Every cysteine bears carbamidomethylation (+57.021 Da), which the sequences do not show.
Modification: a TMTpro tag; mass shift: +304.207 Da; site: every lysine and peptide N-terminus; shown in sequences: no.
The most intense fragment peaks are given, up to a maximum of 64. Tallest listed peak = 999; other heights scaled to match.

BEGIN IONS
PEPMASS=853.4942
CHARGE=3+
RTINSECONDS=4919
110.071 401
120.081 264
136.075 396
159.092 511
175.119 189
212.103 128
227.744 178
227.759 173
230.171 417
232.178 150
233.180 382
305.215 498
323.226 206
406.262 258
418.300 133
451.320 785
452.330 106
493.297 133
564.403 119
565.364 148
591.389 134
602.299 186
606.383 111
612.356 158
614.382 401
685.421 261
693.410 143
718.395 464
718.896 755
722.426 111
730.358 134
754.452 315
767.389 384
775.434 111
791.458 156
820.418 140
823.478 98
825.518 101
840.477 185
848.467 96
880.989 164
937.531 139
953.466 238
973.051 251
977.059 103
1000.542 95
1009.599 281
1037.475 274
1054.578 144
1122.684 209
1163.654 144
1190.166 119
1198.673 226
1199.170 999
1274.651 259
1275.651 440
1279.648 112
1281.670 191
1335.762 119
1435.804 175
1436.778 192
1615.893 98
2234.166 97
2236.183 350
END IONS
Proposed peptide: no reliable match
Observed mass: 2557.461 Da

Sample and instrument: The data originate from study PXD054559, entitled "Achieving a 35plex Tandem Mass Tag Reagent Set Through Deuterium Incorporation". The sample was obtained from Homo sapiens. Cleaved with trypsin. Note that fragmentation was by HCD.